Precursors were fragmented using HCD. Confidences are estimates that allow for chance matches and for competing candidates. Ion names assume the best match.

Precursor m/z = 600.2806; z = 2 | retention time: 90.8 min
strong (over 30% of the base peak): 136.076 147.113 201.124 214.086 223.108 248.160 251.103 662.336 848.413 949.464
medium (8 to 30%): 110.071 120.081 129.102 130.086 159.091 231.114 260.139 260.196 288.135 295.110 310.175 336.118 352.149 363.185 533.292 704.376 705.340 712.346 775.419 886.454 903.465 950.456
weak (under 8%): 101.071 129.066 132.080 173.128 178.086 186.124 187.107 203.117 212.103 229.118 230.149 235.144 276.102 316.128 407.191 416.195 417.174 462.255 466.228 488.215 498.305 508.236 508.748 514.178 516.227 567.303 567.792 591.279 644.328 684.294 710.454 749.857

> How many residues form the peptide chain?
10 residues long.

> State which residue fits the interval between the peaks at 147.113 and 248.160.
They sit 101.047 apart, and that matches threonine (T) (residue mass 101.048).

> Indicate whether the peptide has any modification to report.
No modifications to list.

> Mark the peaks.
147.11: y(1) | 248.16: y(2) | 363.19: y(3) | 462.26: y(4) | 533.29: y(5) | 662.34: y(6) | 848.41: y(7) | 949.46: y(8) | 251.10: b(2) | 352.15: b(3) | 129.10: y(1)-H2O | 130.09: y(1)-NH3 | 230.15: y(2)-H2O | 644.33: y(6)-H2O | 416.20: y(7)-NH3²⁺ | 466.23: y(8)-H2O²⁺ | 223.11: a(2) | 591.28: prec-H2O²⁺ | 260.14: int TW-CO | 288.14: int TW | 316.13: int WE | 417.17: int TWE | 488.22: int TWEA | 136.08: imm(Y) | 159.09: imm(W)

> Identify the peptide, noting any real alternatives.
SYTWEAVDTK
Chance of being right: 0.90
Other candidates: n/a

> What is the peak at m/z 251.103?
m/z 251.103 is due to b(2), that is, the first 2 residues (SY), charge 1+.

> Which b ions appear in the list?
b2 and b3.

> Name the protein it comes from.
Cation-independent mannose-6-phosphate receptor (IGF2R, P11717), residues 50 to 59.

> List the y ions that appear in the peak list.
y1, y2, y3, y4, y5, y6, y7 and y8.